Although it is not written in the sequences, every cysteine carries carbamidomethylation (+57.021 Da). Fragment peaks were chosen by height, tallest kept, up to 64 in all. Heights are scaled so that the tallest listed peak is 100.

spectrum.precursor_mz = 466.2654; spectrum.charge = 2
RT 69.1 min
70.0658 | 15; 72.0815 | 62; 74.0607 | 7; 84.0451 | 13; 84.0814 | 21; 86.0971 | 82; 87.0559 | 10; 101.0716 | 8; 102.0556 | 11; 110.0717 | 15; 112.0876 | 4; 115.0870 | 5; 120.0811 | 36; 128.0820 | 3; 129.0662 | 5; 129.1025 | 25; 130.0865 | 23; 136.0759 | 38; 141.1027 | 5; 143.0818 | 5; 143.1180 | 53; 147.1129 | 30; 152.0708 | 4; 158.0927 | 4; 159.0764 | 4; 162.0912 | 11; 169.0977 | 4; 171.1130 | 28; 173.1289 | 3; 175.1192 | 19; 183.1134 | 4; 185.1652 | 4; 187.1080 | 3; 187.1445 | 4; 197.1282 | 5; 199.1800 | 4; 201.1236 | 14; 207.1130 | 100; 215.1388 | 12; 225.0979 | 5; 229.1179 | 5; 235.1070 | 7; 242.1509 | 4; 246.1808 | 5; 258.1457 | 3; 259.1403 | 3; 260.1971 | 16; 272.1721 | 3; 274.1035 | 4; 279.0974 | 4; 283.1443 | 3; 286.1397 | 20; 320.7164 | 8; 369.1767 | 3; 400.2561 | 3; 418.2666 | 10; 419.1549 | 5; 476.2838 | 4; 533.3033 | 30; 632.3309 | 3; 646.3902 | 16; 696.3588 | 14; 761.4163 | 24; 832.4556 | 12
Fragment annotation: y1 +R (175.1192); y4 +SLT (476.2838); y5 +G (533.3033); y6 +L (646.3902); y7 +D (761.4163); y8 +A (832.4556); b2 +VA (171.1130); b3 +D (286.1397); y1-NH3 (158.0927); y2-NH3 (259.1403); a2 (143.1180); a3 (258.1457); immonium V (72.0815); immonium T (74.0607); immonium L/I (86.0971); immonium R-NH3 (112.0876)
Call: VADLGSLTR (secure, 99%)
Mods: none
Chemical formula: C39H70N12O14
Cleavages seen: 6 of 8
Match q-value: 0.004
Protein: Paramyosin (unc-15, P10567)
Neutral mass: 930.516 Da
Residues whose order the peaks leave open: S6-T8

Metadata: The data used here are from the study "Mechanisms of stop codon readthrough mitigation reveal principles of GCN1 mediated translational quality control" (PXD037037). Organisms in this study: Caenorhabditis elegans and Homo sapiens. Peptides were produced with trypsin as the protease. Setup: Q Exactive HF, HCD.